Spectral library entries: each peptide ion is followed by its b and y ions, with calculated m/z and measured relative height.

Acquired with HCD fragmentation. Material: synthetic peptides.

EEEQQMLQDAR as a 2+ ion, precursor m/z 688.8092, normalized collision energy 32
    175.1190; 35 y1
    246.1561; 98 y2
    259.0925; 33 b2
    361.1830; 51 y3
    388.1351; 10 b3
    489.2416; 82 y4
    495.2453; 4 y8(2+)
    602.3256; 96 y5
    644.2522; 6 b5
    733.3661; 100 y6
    861.4247; 78 y7
    989.4833; 32 y8
    1118.5259; 30 y9

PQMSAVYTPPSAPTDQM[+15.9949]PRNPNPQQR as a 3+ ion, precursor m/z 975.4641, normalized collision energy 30
    175.1190; 5 y1
    226.1186; 66 b2
    357.1591; 24 b3
    444.1911; 11 b4
    515.2283; 22 b5
    528.2889; 3 y4
    553.7943; 2 y9(2+)
    614.2966; 24 b6
    691.3413; 21 y11(2+)
    739.3846; 4 y6
    777.3600; 10 b7
    847.9050; 4 y14(2+)
    853.4275; 2 y7
    878.4077; 10 b8
    883.4236; 2 y15(2+)
    926.9396; 4 y16(2+)
    975.4604; 30 b9
    1023.9923; 100 y18(2+)
    1074.5162; 27 y19(2+)
    1106.5814; 1 y9
    1156.0479; 38 y20(2+)
    1205.5820; 15 y21(2+)
    1241.1006; 5 y22(2+)
    1253.6168; 5 y10
    1284.6166; 8 y23(2+)
    1350.1368; 9 y24(2+)
    1381.6753; 3 y11

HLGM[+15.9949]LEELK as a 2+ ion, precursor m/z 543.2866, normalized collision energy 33
    147.1128; 38 y1
    251.1503; 100 b2
    260.1969; 43 y2
    308.1717; 3 b3
    349.1705; 5 b6(2+)
    389.2395; 10 y3
    413.6918; 3 b7(2+)
    455.2071; 9 b4
    474.7572; 1 y8(2+)
    518.2820; 5 y4
    568.2912; 11 b5
    631.3661; 6 y5
    697.3338; 15 b6
    778.4015; 3 y6
    826.3763; 39 b7
    835.4230; 61 y7
    939.4604; 11 b8
    948.5070; 29 y8